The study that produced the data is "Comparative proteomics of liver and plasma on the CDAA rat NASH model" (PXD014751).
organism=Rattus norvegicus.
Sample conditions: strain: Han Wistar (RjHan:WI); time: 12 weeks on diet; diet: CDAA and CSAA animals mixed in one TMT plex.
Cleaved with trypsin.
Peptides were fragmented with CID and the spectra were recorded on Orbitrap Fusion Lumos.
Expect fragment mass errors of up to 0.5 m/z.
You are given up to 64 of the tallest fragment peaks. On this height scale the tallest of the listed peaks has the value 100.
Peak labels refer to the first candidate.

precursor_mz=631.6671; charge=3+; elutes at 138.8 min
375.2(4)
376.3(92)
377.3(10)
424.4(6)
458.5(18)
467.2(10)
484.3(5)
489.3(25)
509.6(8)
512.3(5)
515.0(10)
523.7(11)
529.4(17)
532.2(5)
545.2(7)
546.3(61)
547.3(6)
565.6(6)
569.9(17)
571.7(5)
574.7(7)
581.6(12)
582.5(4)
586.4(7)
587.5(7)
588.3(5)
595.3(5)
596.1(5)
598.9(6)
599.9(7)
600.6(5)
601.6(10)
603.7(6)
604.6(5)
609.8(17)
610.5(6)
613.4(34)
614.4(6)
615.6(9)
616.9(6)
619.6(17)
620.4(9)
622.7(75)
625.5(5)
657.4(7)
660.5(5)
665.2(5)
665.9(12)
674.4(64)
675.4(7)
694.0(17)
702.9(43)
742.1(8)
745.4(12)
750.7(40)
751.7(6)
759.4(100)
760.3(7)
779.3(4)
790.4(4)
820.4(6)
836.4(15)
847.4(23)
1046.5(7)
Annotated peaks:
y1: 376.3
y2: 489.3
y3: 546.3
y5: 790.4
y6: 847.4
y9++: 586.4
b7: 836.4
b8++: 467.2
b9: 1046.5
b9++: 523.7
b11++: 609.8
b12++: 674.4
b13++: 702.9
b14++: 759.4
y4-H2O: 657.4
b9-H2O++: 515.0
b13-H2O++: 694.0
y8++ or y3-NH3: 529.4
y1 isotope: 377.3
y3 isotope: 547.3
Possible identities:
- ELHLNDNPLGDEGLK(+229.16) (confidence 0.99)
Mods: a TMT 6/10/11-plex tag on K15
Elemental formula: C79[13C]4H134N21[15N]O28
Calculated monoisotopic mass: 1891.9842 Da
Mass error: -2.5 ppm
Intensity explained: 55%